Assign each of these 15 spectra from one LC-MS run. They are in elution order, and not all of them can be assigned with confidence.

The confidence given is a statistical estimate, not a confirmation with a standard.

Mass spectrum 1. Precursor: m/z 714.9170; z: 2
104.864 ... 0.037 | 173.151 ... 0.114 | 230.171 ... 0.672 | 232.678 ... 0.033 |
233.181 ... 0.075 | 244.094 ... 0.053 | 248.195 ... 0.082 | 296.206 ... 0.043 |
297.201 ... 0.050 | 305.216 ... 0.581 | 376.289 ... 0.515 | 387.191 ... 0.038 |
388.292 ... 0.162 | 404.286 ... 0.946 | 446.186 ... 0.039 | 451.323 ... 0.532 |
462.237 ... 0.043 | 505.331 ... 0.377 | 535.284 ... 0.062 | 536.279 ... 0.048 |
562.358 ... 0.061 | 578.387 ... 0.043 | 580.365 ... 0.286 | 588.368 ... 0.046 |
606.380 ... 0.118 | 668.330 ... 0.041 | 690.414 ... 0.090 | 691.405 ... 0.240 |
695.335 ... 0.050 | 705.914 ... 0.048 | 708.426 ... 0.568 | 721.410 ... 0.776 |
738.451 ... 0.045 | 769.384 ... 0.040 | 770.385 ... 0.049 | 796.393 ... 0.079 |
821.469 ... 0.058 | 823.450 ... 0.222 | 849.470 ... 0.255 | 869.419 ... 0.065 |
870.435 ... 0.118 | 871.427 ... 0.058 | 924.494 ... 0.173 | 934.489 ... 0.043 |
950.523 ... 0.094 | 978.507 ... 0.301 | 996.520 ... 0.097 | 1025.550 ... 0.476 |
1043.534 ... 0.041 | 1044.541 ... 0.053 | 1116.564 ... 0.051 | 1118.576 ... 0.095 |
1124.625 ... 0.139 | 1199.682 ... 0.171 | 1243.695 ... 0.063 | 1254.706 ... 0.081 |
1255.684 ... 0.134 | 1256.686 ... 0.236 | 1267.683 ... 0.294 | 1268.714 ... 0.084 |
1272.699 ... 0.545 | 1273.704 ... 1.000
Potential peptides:
1. (+304.21)-VTTDQEK(+304.21), 99%
Marked peaks: 244.094 = int DQ | 305.216 = whole tag | 376.289 = a1 | 404.286 = b1 | 451.323 = y1 | 505.331 = b2 | 562.358 = y2-H2O | 578.387 = a3 | 580.365 = y2 | 588.368 = b3-H2O | 606.380 = b3 | 690.414 = y3-H2O | 691.405 = y3-NH3 | 705.914 = precursor-H2O^2 | 708.426 = y3 | 721.410 = b4 | 821.469 = a5 | 823.450 = y4 | 849.470 = b5 | 924.494 = y5 | 978.507 = b6 | 1025.550 = y6

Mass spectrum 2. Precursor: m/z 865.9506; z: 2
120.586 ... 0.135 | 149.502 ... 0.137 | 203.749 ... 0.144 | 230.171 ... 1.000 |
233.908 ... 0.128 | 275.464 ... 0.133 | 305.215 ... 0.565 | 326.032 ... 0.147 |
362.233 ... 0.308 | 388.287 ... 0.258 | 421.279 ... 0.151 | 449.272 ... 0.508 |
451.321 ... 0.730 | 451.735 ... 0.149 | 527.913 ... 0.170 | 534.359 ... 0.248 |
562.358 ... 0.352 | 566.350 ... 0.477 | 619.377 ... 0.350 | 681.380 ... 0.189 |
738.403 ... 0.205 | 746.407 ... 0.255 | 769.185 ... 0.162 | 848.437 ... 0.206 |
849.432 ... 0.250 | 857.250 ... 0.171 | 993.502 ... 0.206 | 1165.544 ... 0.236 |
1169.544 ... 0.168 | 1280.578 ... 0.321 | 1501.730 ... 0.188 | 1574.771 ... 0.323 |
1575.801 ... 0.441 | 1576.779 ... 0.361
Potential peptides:
1. (+304.21)-GSLGMDQGDDK(+304.21), 99%
Marked peaks: 305.215 = whole tag | 362.233 = b1 | 421.279 = a2 | 449.272 = b2 | 451.321 = y1 | 534.359 = a3 | 562.358 = b3 | 566.350 = y2 | 619.377 = b4 | 681.380 = y3 | 738.403 = y4 | 848.437 = y5-H2O | 849.432 = y5-NH3 | 993.502 = b7 | 1165.544 = b9 | 1169.544 = y8 | 1280.578 = b10

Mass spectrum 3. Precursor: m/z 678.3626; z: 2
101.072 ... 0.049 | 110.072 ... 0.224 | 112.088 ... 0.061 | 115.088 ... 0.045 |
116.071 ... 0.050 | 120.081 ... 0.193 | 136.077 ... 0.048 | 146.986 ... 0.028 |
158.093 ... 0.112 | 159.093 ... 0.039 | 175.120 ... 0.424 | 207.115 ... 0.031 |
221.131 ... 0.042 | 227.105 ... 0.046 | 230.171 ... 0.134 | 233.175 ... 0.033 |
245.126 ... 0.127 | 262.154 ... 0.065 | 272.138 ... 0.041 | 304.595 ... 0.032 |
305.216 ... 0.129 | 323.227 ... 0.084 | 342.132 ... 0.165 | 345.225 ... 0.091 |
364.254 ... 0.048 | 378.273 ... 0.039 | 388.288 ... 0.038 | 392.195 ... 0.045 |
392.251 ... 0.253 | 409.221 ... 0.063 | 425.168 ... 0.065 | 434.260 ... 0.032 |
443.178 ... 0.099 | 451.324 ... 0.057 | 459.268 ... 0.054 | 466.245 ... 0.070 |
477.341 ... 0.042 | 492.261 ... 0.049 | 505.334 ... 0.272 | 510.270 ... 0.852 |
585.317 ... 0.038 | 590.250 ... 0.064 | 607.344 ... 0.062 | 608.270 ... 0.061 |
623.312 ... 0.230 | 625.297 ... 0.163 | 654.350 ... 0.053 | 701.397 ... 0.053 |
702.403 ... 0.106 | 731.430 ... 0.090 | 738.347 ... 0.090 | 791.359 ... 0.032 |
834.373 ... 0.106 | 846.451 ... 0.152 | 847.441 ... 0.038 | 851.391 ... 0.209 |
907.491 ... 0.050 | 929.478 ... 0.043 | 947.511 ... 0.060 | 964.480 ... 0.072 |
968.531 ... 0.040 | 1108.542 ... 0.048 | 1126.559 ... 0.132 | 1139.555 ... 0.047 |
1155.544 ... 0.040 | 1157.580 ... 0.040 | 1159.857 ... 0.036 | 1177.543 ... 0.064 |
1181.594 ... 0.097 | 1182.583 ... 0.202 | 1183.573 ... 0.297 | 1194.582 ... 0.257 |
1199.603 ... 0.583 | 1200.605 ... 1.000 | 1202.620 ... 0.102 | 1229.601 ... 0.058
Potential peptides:
1. (+304.21)-SLPEDTFSR, 99%
Marked peaks: 112.088 = imm R-NH3 | 120.081 = imm F | 158.093 = y1-NH3 | 175.120 = y1 | 245.126 = y2-NH3 | 262.154 = y2 | 305.216 = whole tag | 342.132 = int PED | 364.254 = a1 | 392.195 = y3-NH3 | 392.251 = b1 | 409.221 = y3 | 443.178 = int PEDT | 477.341 = a2 | 492.261 = y4-H2O | 505.334 = b2 | 510.270 = y4 | 590.250 = int PEDTF | 608.270 = y5-NH3 | 625.297 = y5 | 731.430 = b4 | 834.373 = y7-NH3 | 846.451 = b5 | 851.391 = y7 | 947.511 = b6 | 964.480 = y8 | 1181.594 = b8

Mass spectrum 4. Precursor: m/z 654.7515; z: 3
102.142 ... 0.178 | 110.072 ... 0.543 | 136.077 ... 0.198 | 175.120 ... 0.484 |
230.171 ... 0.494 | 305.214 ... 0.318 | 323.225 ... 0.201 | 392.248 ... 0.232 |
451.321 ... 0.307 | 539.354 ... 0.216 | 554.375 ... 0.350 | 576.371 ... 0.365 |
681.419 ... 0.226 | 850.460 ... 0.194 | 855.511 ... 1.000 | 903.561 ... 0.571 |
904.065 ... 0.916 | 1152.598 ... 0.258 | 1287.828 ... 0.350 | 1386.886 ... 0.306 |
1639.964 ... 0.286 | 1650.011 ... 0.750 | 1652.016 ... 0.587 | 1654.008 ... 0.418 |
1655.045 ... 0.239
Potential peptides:
1. (+304.21)-SALVK(+304.21)PVTINVGR, 90%
Marked peaks: 175.120 = y1 | 305.214 = whole tag | 392.248 = b1 | 554.375 = b5^2 | 576.371 = b3 | 855.511 = y8 | 1287.828 = y9 | 1386.886 = y10

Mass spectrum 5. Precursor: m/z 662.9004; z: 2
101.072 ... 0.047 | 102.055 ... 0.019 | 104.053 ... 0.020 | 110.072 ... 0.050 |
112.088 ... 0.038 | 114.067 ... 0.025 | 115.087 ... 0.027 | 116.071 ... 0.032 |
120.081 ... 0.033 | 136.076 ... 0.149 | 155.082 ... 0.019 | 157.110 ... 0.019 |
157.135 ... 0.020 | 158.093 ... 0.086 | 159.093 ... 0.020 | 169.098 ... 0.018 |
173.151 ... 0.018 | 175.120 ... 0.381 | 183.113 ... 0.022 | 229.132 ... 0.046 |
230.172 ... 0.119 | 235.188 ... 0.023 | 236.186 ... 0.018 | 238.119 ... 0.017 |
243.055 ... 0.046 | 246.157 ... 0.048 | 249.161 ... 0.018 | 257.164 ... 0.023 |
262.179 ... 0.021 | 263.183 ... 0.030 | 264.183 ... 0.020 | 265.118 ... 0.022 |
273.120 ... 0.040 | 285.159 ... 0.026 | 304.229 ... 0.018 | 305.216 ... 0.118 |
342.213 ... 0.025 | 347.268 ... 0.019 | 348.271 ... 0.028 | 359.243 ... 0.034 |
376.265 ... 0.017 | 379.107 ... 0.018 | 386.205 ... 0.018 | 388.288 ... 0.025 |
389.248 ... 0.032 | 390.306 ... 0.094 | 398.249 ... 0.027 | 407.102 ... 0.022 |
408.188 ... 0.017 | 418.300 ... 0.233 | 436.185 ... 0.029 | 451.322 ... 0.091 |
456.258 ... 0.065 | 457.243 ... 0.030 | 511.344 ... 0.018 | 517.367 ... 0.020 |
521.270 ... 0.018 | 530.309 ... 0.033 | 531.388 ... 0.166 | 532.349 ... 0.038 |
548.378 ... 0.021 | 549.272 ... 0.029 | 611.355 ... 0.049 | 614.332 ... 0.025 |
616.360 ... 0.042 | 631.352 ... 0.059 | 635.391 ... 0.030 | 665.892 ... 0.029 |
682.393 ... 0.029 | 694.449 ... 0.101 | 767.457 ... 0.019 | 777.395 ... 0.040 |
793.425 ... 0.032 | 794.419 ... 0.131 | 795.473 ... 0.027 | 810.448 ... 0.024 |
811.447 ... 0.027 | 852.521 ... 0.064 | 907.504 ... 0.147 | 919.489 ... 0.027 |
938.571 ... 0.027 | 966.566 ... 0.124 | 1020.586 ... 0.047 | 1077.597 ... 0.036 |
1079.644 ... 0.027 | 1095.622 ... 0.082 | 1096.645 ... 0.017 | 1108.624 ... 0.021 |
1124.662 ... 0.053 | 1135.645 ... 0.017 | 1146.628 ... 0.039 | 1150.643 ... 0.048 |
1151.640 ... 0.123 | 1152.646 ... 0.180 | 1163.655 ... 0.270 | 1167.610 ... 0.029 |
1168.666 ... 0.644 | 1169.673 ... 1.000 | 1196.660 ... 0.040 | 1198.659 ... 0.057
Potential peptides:
1. (+304.21)-LIYTGNLAR, 99%
Marked peaks: 112.088 = imm R-NH3 | 136.076 = imm Y | 157.110 = y1-H2O | 158.093 = y1-NH3 | 175.120 = y1 | 229.132 = y2-NH3 | 246.157 = y2 | 273.120 = int TGN | 285.159 = int GNL | 305.216 = whole tag | 342.213 = y3-NH3 | 359.243 = y3 | 386.205 = int TGNL | 390.306 = a1 | 418.300 = b1 | 436.185 = int YTGN | 456.258 = y4-NH3 | 530.309 = y5 | 531.388 = b2 | 614.332 = y6-NH3 | 631.352 = y6 | 694.449 = b3 | 777.395 = y7-NH3 | 794.419 = y7 | 852.521 = b5 | 907.504 = y8 | 938.571 = a6 | 966.566 = b6 | 1079.644 = b7

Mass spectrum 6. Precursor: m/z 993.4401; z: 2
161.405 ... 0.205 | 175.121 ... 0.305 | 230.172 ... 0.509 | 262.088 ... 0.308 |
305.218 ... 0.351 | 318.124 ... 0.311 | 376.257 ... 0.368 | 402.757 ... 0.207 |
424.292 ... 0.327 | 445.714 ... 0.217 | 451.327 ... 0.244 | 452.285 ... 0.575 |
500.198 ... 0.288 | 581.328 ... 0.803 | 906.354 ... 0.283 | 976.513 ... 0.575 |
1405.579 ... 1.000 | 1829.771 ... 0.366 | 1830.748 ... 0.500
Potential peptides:
1. (+304.21)-FEPNC(+57.02)QYFC(+57.02)TC(+57.02)R, 90%
Marked peaks: 175.121 = y1 | 318.124 = y2-NH3 | 424.292 = a1 | 452.285 = b1 | 581.328 = b2 | 906.354 = y6

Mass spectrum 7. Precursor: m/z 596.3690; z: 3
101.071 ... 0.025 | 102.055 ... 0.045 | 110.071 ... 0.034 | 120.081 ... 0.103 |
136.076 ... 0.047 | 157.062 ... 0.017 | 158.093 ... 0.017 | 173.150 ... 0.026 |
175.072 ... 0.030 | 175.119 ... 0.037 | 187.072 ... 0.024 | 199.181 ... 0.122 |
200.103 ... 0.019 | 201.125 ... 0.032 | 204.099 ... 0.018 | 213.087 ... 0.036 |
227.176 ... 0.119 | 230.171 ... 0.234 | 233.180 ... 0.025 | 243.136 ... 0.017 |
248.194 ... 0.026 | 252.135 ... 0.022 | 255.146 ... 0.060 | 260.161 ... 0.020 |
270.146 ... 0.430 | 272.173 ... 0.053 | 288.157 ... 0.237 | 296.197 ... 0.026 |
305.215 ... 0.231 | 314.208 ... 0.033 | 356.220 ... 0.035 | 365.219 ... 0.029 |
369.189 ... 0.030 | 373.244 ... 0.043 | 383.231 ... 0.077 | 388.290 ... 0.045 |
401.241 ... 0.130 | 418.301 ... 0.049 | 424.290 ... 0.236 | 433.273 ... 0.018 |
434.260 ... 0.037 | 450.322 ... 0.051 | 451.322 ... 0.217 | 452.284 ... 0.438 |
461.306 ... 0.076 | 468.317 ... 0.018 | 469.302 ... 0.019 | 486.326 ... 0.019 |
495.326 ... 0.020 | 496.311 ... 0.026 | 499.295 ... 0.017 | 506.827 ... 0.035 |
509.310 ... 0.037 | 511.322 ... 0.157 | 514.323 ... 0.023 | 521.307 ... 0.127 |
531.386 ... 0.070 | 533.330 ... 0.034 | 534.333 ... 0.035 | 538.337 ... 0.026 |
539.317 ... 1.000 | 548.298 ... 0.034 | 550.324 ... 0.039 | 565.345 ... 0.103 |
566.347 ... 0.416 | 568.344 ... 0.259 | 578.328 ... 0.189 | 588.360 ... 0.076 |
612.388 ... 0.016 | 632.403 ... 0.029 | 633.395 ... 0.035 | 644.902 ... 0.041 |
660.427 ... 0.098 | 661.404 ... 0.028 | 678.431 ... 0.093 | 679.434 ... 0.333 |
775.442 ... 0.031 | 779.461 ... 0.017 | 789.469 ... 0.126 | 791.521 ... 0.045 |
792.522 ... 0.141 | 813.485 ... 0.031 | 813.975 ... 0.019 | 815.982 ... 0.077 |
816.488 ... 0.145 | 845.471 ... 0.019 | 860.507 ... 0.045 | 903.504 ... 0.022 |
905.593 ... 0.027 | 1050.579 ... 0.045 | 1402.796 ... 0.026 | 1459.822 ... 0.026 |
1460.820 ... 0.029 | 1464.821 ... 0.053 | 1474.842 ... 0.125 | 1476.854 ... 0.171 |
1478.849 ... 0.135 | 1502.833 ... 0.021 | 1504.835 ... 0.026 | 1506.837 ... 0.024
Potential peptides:
1. (+304.21)-K(+304.21)FQYLLNPR, 90%
Marked peaks: 101.071 = imm Q | 120.081 = imm F | 136.076 = imm Y | 158.093 = y1-NH3 | 175.119 = y1 | 255.146 = y2-NH3 | 272.173 = y2 | 305.215 = whole tag | 369.189 = y3-NH3 | 499.295 = y4 | 506.827 = b3^2 | 588.360 = b4^2 | 612.388 = y5 | 644.902 = b5^2 | 775.442 = y6 | 903.504 = y7 | 1050.579 = y8

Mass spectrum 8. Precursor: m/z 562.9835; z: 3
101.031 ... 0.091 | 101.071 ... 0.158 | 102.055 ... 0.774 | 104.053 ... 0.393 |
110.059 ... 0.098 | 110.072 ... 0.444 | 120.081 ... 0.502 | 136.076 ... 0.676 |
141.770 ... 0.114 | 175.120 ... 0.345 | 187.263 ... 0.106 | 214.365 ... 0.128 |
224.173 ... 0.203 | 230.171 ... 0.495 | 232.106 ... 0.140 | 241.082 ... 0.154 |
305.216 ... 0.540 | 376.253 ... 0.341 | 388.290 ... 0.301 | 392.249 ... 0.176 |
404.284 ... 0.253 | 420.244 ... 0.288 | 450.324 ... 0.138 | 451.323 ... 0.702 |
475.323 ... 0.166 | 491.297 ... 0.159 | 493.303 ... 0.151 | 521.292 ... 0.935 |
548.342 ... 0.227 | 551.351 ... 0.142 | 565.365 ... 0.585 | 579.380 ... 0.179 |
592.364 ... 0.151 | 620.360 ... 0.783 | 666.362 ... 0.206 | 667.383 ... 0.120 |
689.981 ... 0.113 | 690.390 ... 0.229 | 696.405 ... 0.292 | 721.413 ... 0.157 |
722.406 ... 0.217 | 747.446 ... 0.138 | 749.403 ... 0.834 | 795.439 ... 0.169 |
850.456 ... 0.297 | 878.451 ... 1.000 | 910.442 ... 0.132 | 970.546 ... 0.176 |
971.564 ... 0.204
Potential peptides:
1. (+304.21)-SEVEELMNK(+304.21), 99%
Marked peaks: 102.055 = imm E | 104.053 = imm M | 305.216 = whole tag | 392.249 = b1 | 451.323 = y1 | 521.292 = b2 | 548.342 = y2-NH3 | 565.365 = y2 | 592.364 = a3 | 620.360 = b3 | 696.405 = y3 | 721.413 = a4 | 749.403 = b4 | 850.456 = a5 | 878.451 = b5

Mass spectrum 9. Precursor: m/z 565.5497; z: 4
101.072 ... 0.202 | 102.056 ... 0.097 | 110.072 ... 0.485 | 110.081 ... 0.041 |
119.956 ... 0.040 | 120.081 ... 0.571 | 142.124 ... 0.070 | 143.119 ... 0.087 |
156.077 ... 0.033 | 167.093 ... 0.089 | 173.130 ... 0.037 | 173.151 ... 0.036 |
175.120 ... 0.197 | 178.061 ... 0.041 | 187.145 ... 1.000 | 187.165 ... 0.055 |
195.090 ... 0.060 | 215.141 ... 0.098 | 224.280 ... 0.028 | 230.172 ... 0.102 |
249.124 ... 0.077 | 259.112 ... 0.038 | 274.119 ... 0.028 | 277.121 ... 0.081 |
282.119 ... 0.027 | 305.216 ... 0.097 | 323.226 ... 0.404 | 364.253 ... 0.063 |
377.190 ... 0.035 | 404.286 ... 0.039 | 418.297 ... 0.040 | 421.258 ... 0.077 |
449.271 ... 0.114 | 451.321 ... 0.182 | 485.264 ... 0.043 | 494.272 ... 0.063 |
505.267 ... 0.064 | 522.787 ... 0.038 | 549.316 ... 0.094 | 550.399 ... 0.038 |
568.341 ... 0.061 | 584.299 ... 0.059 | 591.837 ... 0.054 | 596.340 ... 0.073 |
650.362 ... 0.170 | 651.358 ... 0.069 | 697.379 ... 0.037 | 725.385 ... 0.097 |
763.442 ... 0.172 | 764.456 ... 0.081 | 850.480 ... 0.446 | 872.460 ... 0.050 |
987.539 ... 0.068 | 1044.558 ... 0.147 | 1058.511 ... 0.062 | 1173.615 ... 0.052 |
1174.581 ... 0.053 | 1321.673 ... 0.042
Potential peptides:
1. (+304.21)-TLGSFEFEGHSLTQFVR, 98%
Marked peaks: 101.072 = imm Q | 102.056 = imm E | 110.072 = imm H | 120.081 = imm F | 175.120 = y1 | 282.119 = int GHS | 305.216 = whole tag | 421.258 = y3 | 485.264 = y8-H2O^2 | 494.272 = y8^2 | 522.787 = y9^2 | 549.316 = y4 | 650.362 = y5 | 763.442 = y6 | 850.480 = y7 | 987.539 = y8 | 1044.558 = y9 | 1173.615 = y10

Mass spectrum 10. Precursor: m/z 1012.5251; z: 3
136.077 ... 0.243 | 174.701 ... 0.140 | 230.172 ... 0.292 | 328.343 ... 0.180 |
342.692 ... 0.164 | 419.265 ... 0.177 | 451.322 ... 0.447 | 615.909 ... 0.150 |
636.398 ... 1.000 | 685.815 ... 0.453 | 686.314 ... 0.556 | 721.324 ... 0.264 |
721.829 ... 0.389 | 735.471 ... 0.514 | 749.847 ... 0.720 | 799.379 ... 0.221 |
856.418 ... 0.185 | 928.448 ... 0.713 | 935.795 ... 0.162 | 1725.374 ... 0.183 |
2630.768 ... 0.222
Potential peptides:
1. (+304.21)-NHQEDPSEEAGVLEYANLVGQK(+304.21), 90%
Marked peaks: 136.077 = imm Y | 342.692 = b3^2 | 419.265 = b1 | 451.322 = y1 | 636.398 = y3 | 685.815 = b9^2 | 686.314 = b9^2 13C | 721.324 = b10^2 | 721.829 = b10^2 13C | 735.471 = y4 | 749.847 = b11^2 | 799.379 = b12^2 | 928.448 = b5

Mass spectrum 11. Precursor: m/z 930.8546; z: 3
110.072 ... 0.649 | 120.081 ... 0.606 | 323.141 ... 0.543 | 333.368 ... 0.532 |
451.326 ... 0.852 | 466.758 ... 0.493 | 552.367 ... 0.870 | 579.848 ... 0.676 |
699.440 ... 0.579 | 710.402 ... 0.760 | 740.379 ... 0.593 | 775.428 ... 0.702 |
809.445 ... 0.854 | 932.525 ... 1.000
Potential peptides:
1. (+304.21)-IRNEDLIFNESLGQGTFTK(+304.21), 90%
Marked peaks: 120.081 = imm F | 451.326 = y1 | 466.758 = b5^2 | 552.367 = y2 | 579.848 = b7^2 | 699.440 = y3 | 710.402 = b9^2 | 809.445 = b11-H2O^2 | 932.525 = b5

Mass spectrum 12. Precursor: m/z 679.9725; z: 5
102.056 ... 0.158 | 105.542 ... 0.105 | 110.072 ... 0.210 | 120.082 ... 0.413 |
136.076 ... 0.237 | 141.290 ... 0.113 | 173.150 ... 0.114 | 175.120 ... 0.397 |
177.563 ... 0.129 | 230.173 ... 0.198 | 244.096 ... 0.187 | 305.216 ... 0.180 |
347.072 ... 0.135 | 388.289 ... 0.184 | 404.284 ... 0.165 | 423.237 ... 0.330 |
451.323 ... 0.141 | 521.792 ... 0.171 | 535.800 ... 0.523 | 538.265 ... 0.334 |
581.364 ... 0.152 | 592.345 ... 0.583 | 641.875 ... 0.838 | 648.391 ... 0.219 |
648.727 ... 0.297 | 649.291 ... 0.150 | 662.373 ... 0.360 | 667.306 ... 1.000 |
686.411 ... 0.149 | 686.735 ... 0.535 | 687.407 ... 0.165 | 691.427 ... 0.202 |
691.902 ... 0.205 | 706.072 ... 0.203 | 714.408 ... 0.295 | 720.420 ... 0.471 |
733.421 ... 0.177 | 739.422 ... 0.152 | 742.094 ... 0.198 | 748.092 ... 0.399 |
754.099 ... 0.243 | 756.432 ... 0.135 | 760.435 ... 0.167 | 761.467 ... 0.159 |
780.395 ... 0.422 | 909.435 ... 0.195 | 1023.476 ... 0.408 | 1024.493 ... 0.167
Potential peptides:
1. (+304.21)-NRHPNFLVVEK(+304.21)DTTINEIEDTFR, 99%
Marked peaks: 102.056 = imm E | 110.072 = imm H | 120.082 = imm F | 175.120 = y1 | 244.096 = int NE | 305.216 = whole tag | 423.237 = y3 | 535.800 = b6^2 | 538.265 = y4 | 592.345 = b7^2 | 641.875 = b8^2 | 648.391 = b11^3 | 648.727 = b11^3 13C | 649.291 = y5-H2O | 667.306 = y5 | 686.735 = b12^3 | 720.420 = b13^3 | 754.099 = b14^3 | 780.395 = y6 | 909.435 = y7 | 1023.476 = y8

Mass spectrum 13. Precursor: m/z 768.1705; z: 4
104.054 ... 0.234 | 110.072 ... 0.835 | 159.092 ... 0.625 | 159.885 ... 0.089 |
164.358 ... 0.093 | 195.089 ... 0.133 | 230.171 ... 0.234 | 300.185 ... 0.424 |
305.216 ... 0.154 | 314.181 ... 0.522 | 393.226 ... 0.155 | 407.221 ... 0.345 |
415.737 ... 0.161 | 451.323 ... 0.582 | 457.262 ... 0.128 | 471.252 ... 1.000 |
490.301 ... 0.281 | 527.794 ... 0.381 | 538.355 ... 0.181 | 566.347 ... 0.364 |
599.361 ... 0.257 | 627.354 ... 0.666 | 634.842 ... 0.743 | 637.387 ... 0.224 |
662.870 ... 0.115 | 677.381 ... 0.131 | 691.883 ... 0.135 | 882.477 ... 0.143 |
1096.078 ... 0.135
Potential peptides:
1. (+304.21)-QGHWQIVDLLLTHGADVNMADK(+304.21), 90%
Marked peaks: 104.054 = imm M | 110.072 = imm H | 159.092 = imm W | 195.089 = int GH | 305.216 = whole tag | 314.181 = b3^2 | 407.221 = b4^2 | 451.323 = y1 | 471.252 = b5^2 | 490.301 = b2 | 527.794 = b6^2 | 566.347 = y2 | 599.361 = a3 | 627.354 = b3 | 634.842 = b8^2 | 637.387 = y3 | 882.477 = y5

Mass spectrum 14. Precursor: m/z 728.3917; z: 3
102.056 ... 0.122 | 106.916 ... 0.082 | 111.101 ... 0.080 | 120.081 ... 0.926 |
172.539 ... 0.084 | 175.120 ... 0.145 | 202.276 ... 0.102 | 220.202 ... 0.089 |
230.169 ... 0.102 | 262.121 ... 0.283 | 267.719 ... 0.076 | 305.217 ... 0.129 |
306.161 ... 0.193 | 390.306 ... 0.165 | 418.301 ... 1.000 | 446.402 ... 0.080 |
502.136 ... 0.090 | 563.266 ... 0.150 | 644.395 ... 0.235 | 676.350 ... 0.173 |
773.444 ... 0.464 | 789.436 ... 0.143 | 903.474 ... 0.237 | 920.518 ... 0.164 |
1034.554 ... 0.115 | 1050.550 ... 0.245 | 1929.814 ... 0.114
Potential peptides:
1. (+304.21)-IPEEFNVFNLIQEMR, 99%
Marked peaks: 102.056 = imm E | 120.081 = imm F | 175.120 = y1 | 262.121 = int FN | 305.217 = whole tag | 306.161 = y2 | 390.306 = a1 | 418.301 = b1 | 563.266 = y4 | 644.395 = b3 | 676.350 = y5 | 773.444 = b4 | 789.436 = y6 | 903.474 = y7 | 920.518 = b5 | 1034.554 = b6 | 1050.550 = y8

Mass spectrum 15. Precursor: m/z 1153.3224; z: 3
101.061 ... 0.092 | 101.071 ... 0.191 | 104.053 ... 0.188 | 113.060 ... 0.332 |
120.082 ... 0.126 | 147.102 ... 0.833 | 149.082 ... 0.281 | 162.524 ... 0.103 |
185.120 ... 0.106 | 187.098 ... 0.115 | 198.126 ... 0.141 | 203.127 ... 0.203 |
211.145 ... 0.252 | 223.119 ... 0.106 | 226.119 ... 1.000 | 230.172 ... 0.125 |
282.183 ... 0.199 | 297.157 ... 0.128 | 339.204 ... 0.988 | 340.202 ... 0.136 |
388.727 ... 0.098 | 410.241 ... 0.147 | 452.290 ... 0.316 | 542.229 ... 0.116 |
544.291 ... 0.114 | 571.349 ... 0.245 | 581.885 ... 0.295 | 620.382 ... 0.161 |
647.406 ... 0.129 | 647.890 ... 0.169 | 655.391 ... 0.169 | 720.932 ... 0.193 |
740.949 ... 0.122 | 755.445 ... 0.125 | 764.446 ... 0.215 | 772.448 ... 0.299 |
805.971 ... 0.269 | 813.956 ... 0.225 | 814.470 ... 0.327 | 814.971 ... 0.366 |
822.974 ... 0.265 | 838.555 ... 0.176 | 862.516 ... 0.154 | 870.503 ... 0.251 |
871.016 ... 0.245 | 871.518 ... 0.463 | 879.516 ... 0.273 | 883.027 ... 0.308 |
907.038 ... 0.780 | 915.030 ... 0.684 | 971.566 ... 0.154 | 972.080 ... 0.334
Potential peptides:
1. (+304.21)-TK(+304.21)PNLM(+15.99)FSTLAIMSTMTLPLAPQLIT, 35%
2. (+304.21)-TK(+304.21)PNLMFSTLAIMSTM(+15.99)TLPLAPQLIT, 30%
3. (+304.21)-TK(+304.21)PNLMFSTLAIM(+15.99)STMTLPLAPQLIT, 20%
Too few site-determining ions to place the modification firmly.
Marked peaks (first sequence): 101.071 = imm Q | 104.053 = imm M | 120.082 = imm F | 282.183 = int PLA | 297.157 = int APQ | 339.204 = int PQL | 410.241 = int LAPQ | 452.290 = int PQLI | 571.349 = y5 | 581.885 = b5^2 | 620.382 = int PLAPQL | 655.391 = b6^2 | 772.448 = b8^2 | 813.956 = b9-H2O^2 | 814.470 = b9-NH3^2 | 814.971 = b9-NH3^2 13C | 822.974 = b9^2 | 838.555 = b2 | 870.503 = b10-H2O^2 | 871.016 = b10-NH3^2 | 871.518 = b10-NH3^2 13C | 879.516 = b10^2 | 915.030 = b11^2 | 971.566 = b12^2

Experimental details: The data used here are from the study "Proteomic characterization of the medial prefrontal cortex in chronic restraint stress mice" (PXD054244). Species: Mus musculus. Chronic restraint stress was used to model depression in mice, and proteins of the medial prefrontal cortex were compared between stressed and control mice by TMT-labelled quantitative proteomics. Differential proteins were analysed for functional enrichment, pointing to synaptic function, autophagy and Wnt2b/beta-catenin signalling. Conditions of this sample: material: medial prefrontal cortex. Digestion: trypsin. Acquisition was done on Orbitrap Fusion Lumos.